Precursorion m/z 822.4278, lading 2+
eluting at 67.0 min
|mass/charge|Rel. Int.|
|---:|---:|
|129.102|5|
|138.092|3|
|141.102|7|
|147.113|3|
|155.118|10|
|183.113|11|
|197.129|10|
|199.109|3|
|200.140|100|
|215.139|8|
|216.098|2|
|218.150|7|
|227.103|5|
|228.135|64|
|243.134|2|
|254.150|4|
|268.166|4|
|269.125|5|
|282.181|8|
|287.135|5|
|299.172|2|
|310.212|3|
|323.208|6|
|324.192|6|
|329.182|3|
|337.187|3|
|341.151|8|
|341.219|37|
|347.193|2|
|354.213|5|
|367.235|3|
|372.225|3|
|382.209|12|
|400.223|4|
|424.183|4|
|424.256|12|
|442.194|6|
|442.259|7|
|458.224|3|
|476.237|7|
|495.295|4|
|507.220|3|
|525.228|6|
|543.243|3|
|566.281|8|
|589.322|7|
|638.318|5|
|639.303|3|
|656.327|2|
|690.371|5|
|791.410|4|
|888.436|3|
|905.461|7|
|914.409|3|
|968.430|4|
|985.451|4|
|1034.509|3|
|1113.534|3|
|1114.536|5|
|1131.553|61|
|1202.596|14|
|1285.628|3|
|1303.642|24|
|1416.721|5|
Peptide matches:
- NLITAPENTTIEEAK (prob. 99%)
PTMs: none
Monoisotopic mass: 1642.8414 Da
Mass error: -0.2 ppm
Bond coverage: 13 of 14
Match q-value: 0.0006
Order not fixed by the main ion series: N1-L2
Peak identities:
- a_2, 200.140
- b_2, 228.135
- y_10, 1131.553
- b_3, 341.219
- y_12, 1303.642
- y_11, 1202.596
- b_4-H2O, 424.256
- internal IT-H2O, 197.129
- y_10++, 566.281
- internal IT, 215.139
- y_5, 589.322
- y_8, 905.461
- y_2, 218.150
- b_4, 442.259
- y_4, 476.237
- b_3-H2O, 323.208
- internal PENT, 442.194
- b_3-NH3, 324.192
- internal PE, 227.103
- y_1-H2O, 129.102
- y_6, 690.371
- y_10-NH3, 1114.536
- y_13, 1416.721
- b_5-H2O, 495.295
- y_7, 791.410
- y_3-H2O, 329.182
- y_9, 1034.509
- internal PENTT, 543.243
- y_10-H2O, 1113.534
- y_1, 147.113
- internal PE-CO, 199.109
- y_8-NH3, 888.436
- y_4-H2O, 458.224
- y_12-H2O, 1285.628
- internal IE, 243.134
- y_3, 347.193
- internal NT, 216.098
- internal PENTTI, 656.327

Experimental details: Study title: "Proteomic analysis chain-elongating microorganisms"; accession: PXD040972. Experimental condition: organism: Clostridium kluyveri-dominated enrichment culture; material: cell pellet; medium: mineral medium. Proteolysis: trypsin. Setup: Q Exactive, HCD.